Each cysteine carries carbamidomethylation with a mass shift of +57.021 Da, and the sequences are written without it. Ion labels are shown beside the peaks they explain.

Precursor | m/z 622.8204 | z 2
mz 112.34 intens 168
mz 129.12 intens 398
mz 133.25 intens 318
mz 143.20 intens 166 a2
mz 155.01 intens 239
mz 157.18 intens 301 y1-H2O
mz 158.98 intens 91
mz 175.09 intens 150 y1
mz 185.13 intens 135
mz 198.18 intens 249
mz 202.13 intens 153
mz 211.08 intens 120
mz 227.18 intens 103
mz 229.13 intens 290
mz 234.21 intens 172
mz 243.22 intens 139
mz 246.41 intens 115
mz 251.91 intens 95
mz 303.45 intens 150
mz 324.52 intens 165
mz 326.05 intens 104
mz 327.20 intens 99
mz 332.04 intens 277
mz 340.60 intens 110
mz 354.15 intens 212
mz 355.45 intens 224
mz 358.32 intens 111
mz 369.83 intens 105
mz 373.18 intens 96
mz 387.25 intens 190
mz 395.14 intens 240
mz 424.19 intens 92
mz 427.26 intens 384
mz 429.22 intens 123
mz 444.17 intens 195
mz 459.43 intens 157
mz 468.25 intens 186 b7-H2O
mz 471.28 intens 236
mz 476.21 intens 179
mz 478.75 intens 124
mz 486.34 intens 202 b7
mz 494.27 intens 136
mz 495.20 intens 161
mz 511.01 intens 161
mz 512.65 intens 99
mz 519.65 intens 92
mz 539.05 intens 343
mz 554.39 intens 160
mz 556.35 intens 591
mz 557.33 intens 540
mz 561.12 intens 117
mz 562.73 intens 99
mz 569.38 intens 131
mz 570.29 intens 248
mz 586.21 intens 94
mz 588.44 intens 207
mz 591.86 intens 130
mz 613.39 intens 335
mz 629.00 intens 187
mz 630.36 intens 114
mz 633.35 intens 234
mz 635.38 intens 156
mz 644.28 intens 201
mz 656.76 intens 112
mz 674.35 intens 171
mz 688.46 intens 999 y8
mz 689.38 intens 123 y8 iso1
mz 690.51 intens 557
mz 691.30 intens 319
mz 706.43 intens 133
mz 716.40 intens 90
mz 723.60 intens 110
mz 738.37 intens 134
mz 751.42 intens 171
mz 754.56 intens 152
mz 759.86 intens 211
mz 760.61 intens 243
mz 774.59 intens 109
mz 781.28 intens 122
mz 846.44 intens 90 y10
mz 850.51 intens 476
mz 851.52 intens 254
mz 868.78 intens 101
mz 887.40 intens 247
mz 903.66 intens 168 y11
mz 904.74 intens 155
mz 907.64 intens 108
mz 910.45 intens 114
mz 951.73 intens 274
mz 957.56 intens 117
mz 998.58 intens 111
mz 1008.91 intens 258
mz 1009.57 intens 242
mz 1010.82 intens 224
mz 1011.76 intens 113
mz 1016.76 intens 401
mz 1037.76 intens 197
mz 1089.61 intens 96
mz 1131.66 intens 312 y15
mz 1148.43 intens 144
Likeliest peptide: IGGGGGSAGGGAIGTR - 90%
Modifications: none; Formula: C49H85N19O19; Monoisotopic mass: 1243.6269 Da; Bonds covered: 6 of 15; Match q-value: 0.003; Protein match: GTPase HflX (hflX, Q9RY13); Position in protein: 278-293; Species: Deinococcus radiodurans; Precursor neutral mass: 1243.626 Da; Residues whose order the peaks leave open: G9-T15

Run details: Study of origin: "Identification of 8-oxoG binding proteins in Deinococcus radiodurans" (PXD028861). Species sampled: Deinococcus radiodurans R1 = ATCC 13939 = DSM 20539. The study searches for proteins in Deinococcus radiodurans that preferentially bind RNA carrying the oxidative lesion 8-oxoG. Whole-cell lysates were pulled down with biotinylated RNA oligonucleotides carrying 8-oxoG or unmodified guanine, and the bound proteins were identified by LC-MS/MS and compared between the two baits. Sample details: strain: R1 (ATCC 13939); material: whole-cell lysate; genotype: wild type; treatment: 8-oxoG-modified RNA bait; medium: TGY; time: harvested at OD600 0.8; extract: RNA affinity pull-down eluate. The proteins had been digested by trypsin. Fragmentation mode: HCD. Fragment m/z values are accurate only to about 0.5.